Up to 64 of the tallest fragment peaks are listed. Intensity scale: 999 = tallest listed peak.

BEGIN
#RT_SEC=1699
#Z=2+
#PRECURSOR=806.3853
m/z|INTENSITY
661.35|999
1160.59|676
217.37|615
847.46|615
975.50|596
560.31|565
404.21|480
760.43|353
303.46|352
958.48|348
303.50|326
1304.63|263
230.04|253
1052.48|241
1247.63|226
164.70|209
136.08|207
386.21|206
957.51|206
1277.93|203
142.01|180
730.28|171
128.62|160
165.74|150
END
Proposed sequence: YGSGSGQQSVTGVEQK
Match confidence: 99%
Alternatives: n/a
Modifications: none | Chemical formula: C66H106N20O27 | Matched intensity: 70% | Bonds covered: 9 of 15 | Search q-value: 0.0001 | Protein: GH21273p (BEST:LD29996, Q9VNA3) | Organism: Drosophila melanogaster | Stretches of unproven order: Y1-S3, G6-Q7, G12-V13, E14-K16
Peak annotations:
imm(Y)	136.08
y3-H2O	386.21
y3	404.21
y5	560.31
y6	661.35
y7	760.43
y8	847.46
y9-H2O	957.51
y9-NH3	958.48
y9	975.50
b11	1052.48
y11	1160.59
y12	1247.63
y13	1304.63

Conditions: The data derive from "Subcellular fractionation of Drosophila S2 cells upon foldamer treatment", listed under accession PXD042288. Sample organism: Drosophila melanogaster. Sample conditions: material: cultured cells; medium: Schneider's Drosophila medium; time: 48 h. Proteins were cut into peptides with trypsin. Acquired on Q Exactive HF with HCD.